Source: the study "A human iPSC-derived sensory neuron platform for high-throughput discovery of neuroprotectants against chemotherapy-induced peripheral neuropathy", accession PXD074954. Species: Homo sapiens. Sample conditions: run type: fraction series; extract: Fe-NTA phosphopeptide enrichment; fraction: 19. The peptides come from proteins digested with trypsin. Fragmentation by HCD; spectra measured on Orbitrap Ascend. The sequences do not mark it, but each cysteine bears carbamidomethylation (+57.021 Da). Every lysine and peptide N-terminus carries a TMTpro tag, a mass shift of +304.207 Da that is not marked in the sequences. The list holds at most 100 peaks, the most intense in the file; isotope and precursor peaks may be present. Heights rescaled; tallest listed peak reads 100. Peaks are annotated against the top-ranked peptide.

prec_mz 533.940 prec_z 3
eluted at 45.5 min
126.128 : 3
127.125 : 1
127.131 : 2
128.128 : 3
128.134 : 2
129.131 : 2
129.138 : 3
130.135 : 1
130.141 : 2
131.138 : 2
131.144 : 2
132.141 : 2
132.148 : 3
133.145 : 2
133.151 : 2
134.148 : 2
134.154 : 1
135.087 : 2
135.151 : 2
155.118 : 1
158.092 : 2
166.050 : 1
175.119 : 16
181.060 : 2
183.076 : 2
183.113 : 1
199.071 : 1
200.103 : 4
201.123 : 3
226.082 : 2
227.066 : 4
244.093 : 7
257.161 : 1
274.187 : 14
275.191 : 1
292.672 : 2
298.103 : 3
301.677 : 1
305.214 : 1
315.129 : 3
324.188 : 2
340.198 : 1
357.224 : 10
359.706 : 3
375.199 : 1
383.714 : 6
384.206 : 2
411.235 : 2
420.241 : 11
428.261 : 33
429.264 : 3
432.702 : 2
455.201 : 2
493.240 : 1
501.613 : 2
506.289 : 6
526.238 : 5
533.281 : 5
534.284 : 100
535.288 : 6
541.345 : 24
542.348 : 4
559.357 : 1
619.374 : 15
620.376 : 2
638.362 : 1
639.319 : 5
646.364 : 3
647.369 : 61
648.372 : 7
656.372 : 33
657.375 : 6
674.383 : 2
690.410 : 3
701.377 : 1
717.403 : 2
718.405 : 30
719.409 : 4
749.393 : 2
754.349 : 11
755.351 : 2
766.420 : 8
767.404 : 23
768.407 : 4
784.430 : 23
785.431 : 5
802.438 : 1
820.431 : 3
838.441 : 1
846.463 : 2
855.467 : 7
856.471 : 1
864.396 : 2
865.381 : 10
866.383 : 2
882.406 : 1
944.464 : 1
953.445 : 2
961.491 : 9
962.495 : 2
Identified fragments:
126.128 → tag reporter
127.125 → tag reporter
127.131 → tag reporter
128.128 → tag reporter
128.134 → tag reporter
129.131 → tag reporter
129.138 → tag reporter
130.135 → tag reporter
130.141 → tag reporter
131.138 → tag reporter
131.144 → tag reporter
132.141 → tag reporter
132.148 → tag reporter
133.145 → tag reporter
133.151 → tag reporter
134.148 → tag reporter
134.154 → tag reporter
135.151 → tag reporter
158.092 → y1-NH3
175.119 → y1
200.103 → int(AQ)
244.093 → int(QD)
257.161 → y2-NH3
274.187 → y2
275.191 → y2 isotope
305.214 → intact tag
315.129 → int(AQD)
357.224 → y3-H3PO4
420.241 → b1
428.261 → y4-H3PO4
429.264 → y4-H3PO4 isotope
432.702 → y7-H2O++
455.201 → y3
506.289 → a2
526.238 → y4
541.345 → y5-H3PO4
542.348 → y5-H3PO4 isotope
619.374 → a3
620.376 → a3 isotope
639.319 → y5
647.369 → b3
648.372 → b3 isotope
656.372 → y6-H3PO4
657.375 → y6-H3PO4 isotope
690.410 → a4
701.377 → b4-NH3
718.405 → b4
719.409 → b4 isotope
754.349 → y6
755.351 → y6 isotope
784.430 → y7-H3PO4
785.431 → y7-H3PO4 isotope
846.463 → b5
855.467 → y8-H3PO4
856.471 → y8-H3PO4 isotope
864.396 → y7-H2O
865.381 → y7-NH3
866.383 → y7-NH3 isotope
882.406 → y7
944.464 → b6-NH3
953.445 → y8
961.491 → b6
962.495 → b6 isotope
Match: DNLAQDLAT[Phospho]VR (99%)
Elemental formula: C58[13C]7H112N17[15N]2O25P | Matched intensity: 67% | Bonds covered: 9 of 10 | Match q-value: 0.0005 | Source protein: Glial fibrillary acidic protein (GFAP, P14136) | Protein positions: 142-152 | Taxon: Homo sapiens | Observed mass: 1598.798 Da | Order not shown by the fragments: N2-L3